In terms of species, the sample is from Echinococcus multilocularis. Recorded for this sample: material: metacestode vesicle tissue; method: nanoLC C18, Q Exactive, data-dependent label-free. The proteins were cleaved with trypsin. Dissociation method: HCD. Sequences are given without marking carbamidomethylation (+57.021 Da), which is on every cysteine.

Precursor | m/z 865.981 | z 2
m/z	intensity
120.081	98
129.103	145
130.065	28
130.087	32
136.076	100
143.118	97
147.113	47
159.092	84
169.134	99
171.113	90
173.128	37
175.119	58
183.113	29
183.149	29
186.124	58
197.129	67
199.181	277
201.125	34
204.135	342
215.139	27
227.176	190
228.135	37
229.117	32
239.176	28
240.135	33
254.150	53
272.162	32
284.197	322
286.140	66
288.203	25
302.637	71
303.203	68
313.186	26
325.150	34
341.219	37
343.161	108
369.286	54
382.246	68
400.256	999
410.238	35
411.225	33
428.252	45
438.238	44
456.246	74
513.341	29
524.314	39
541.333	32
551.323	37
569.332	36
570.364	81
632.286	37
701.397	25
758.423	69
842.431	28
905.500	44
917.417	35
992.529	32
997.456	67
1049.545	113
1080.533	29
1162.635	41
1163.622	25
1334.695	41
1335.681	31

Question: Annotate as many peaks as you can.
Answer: y1 (147.113); y2 (204.135); y3 (303.203); y4 (400.256); y5 (513.341); y6 (570.364); y7 (701.397); y8 (758.423); y9 (905.500); y10 (992.529); y11 (1049.545); y12 (1162.635); y14 (1334.695); b2 (227.176); b3 (284.197); b6 (569.332); y1-H2O (129.103); y1-NH3 (130.087); y2-H2O (186.124); y4-H2O (382.246); b6-H2O (551.323); a2 (199.181); a6 (541.333); internal LG-CO (143.118); internal PV-CO (169.134); internal LG (171.113); internal PV (197.129); internal DL-CO (201.125); internal GLG (228.135); internal DL (229.117); internal PVG (254.150); internal LGD (286.140); internal LGLG (341.219); internal GLGD (343.161); Imm-F (120.081)

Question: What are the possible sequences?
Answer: {"ILGLGDLGSFGMGIPVGK": "good"}

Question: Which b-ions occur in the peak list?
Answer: b2, b3 and b6.

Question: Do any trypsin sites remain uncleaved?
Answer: Missed cleavages: none.

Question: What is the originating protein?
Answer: Malic enzyme (EmuJ_001145700, A0A068YNF1), residues 220 to 237.